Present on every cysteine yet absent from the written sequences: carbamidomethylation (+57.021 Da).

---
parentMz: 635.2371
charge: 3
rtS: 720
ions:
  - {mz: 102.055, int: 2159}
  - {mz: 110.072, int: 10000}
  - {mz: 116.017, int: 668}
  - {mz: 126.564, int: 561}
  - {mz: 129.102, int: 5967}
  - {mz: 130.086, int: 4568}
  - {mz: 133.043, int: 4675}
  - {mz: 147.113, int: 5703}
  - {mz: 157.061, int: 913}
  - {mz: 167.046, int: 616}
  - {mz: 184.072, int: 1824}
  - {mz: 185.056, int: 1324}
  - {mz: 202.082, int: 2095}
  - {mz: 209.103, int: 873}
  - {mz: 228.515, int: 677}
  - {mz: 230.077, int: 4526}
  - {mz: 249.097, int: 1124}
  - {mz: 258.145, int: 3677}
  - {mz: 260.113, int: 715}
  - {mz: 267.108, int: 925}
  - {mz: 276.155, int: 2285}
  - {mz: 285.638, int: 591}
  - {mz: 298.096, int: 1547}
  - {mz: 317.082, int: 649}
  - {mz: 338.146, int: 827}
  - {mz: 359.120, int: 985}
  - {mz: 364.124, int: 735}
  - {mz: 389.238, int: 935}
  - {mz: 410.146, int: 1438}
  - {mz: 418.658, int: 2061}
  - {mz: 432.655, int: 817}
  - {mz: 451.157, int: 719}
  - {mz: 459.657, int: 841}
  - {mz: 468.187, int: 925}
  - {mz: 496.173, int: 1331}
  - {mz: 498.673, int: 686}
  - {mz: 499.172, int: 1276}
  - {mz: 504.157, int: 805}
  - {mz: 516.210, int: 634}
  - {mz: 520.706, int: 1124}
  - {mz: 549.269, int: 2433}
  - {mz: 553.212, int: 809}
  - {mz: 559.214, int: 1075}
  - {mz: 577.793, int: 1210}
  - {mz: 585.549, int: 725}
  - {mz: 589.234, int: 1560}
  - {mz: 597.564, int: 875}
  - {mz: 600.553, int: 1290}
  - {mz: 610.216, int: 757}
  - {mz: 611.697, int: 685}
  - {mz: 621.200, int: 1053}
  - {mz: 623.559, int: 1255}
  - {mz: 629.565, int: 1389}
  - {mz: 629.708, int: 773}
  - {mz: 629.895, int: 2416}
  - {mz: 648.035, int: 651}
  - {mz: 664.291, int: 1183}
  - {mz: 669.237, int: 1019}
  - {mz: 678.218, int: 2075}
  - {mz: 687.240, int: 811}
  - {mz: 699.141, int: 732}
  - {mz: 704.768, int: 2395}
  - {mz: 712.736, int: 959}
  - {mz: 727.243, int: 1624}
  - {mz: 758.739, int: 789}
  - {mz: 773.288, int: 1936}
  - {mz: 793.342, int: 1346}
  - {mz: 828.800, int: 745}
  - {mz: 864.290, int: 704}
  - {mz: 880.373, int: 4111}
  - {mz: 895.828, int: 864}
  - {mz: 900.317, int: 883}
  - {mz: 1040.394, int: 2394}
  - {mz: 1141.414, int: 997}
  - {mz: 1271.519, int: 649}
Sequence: NDEHACHCSEDCLEK (99%)
Modified residues: only the fixed ones; Formula: C72H110N24O31S3; Precursor mass error: -1.9 ppm; Explained intensity: 71%; Bonds covered: 13 of 14; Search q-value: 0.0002; Protein: Ectonucleotide pyrophosphatase/phosphodiesterase family member 2 isoform X1 (LOC100380685, A0A1S3M2P8); Protein positions: 109-123; Species: Salmo salar
Ions assigned:
Imm-E	102.055
Imm-H	110.072
y1-H2O	129.102
y1-NH3	130.086
Imm-C(cam)	133.043
y1	147.113
a2	202.082
internal HA	209.103
b2	230.077
internal EH-H2O	249.097
y2-H2O	258.145
internal EH	267.108
y2	276.155
internal CH	298.096
internal EHA	338.146
b3	359.120
b6++	364.124
y3	389.238
b7++	432.655
b4	496.173
b8-NH3++	504.157
y8++	520.706
y4	549.269
y9++	589.234
b10-H2O++	611.697
precursor-NH3+++	629.565
precursor-NH3+++ isotope	629.895
y5	664.291
y10++	669.237
b11++	678.218
y11++	704.768
b6	727.243
y12++	773.288
y6	793.342
y13-H2O++	828.800
b7	864.290
y7	880.373
y8	1040.394

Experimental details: Taxonomy: Salmo salar. Naive Atlantic salmon were challenged with the amoeba Paramoeba perurans, the cause of amoebic gill disease, and gill and serum were sampled from unchallenged controls and at 2, 3, 4, 7, 9, 11 and 14 days post-inoculation (four fish per timepoint). Label-free proteomics compared each timepoint with naive controls to characterise the early host immune response. This deposit holds serum runs only. Sample conditions: material: blood serum. For digestion, trypsin was used. Instrument: Q Exactive, HCD.